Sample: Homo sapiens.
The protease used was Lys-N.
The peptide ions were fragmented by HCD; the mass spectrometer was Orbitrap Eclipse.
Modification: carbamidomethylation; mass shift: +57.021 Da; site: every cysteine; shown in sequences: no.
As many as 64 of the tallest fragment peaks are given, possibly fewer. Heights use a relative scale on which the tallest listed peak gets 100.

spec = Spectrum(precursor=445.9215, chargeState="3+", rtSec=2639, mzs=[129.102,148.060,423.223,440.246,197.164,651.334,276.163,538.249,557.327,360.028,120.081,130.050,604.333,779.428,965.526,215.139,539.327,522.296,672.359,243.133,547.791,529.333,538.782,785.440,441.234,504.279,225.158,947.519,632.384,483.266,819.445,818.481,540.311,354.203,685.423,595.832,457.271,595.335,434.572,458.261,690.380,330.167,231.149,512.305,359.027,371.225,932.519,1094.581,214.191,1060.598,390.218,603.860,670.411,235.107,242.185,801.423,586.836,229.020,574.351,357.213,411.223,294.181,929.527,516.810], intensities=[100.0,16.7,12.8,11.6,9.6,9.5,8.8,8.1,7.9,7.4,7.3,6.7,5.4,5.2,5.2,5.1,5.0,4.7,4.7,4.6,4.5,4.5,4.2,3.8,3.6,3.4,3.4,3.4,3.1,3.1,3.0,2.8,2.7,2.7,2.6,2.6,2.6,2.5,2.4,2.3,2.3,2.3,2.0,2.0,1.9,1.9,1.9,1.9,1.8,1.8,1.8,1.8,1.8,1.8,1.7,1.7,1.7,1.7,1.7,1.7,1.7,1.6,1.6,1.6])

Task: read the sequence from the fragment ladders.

A precursor at m/z 445.9215 with charge 3+ means a neutral mass of 1334.743 Da.

The y ladder begins at 19.018 (water plus a proton) and is read from the C-terminus:
y1 148.060: +129.042 = E
y3 423.223: +275.163 = tentatively F + K, order unknown
y4 538.249: +115.026 = D
y5 651.334: +113.085 = L/I
y6 779.428: +128.094 = K
y 965.526: +186.098 = tentatively W, or S + V, order unknown
y 1094.581: +129.055 = E
Remaining mass between the last y ion and MH+: 241.17 = tentatively K + L/I, order unknown

Starting from a proton (1.007), the b series reads from the N-terminus:
b2 242.185: +241.178 = tentatively K + L/I, order unknown
b3 371.225: +129.040 = E
b4 458.261: +87.036 = S
b5 557.327: +99.066 = V
b6 685.423: +128.096 = K
b 1060.598: +375.175 = an unread stretch
End of the b ladder to MH+ - H2O: 257.14 = tentatively E + K, or R + T, order unknown

The complement of y 423.223 lies 147.06 from b 1060.598: F
The complement of y 148.060 lies 128.10 from b 1060.598: K

These steps get as far as <241.178>ESVKLDFKE, leaving the gaps open. Mass does not tell L from I, so L stands for either.

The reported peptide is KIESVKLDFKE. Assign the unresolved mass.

The gap of 241.178 is KI, calculated 241.179.
Whole peptide: calculated 1334.745 Da, measured 1334.743.

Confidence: near certain, 99%
Fragment annotation:
- 148.06: y1
- 423.22: y3
- 440.25: p-NH3^3
- 651.33: y5
- 538.25: y4
- 557.33: b5
- 120.08: Imm-F
- 130.05: y1-H2O
- 604.33: y10^2
- 779.43: y6
- 965.53: y8
- 215.14: int. IE-CO
- 539.33: b5-H2O
- 522.30: b9-NH3^2
- 243.13: int. IE
- 547.79: y9^2
- 529.33: a5
- 538.78: y9-H2O^2
- 441.23: b4-NH3
- 504.28: int. KLDF
- 225.16: b2-NH3
- 947.52: y8-H2O
- 483.27: y8^2
- 354.20: b3-NH3
- 685.42: b6
- 457.27: b8^2
- 458.26: b4
- 330.17: int. IES
- 371.23: b3
- 1094.58: y9
- 214.19: a2
- 1060.60: b9
- 390.22: y6^2
- 242.19: b2
- 357.21: int. KLD